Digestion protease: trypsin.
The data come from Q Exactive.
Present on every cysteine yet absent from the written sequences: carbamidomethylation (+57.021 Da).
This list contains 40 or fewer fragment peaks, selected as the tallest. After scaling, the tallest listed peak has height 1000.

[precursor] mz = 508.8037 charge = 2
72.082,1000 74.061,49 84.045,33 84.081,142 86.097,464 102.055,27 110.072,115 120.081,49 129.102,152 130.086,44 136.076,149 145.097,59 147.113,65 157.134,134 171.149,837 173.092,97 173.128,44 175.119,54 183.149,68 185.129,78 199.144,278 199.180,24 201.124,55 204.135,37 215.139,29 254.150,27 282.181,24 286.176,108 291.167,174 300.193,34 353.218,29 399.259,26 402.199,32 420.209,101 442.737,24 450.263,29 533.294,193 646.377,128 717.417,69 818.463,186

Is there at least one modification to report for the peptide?
Nope.

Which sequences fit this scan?
VVTAILESGK [very high]

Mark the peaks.
* 72.082 = imm. V
* 74.061 = imm. T
* 84.045 = imm. E-H2O
* 84.081 = imm. K-NH3
* 86.097 = imm. L/I
* 102.055 = imm. E
* 129.102 = y1-H2O+
* 130.086 = y1-NH3+
* 145.097 = TA-CO internal
* 147.113 = y1+
* 157.134 = AI-CO internal
* 171.149 = a2+
* 173.092 = TA internal
* 173.128 = VT-CO internal
* 185.129 = AI internal
* 199.144 = b2+
* 201.124 = VT internal
* 204.135 = y2+
* 282.181 = b3-H2O+
* 286.176 = TAI internal
* 291.167 = y3+
* 300.193 = b3+
* 353.218 = b4-H2O+
* 399.259 = TAIL internal
* 402.199 = y4-H2O+
* 420.209 = y4+
* 450.263 = y9-H2O++
* 533.294 = y5+
* 646.377 = y6+
* 717.417 = y7+
* 818.463 = y8+

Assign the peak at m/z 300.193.
The peak at m/z 300.193 belongs to b3+, i.e. the first 3 residues (VVT), charge 1+.

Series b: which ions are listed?
b2 and b3.

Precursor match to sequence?
The computed m/z is 508.8030; the error is therefore +1.5 ppm.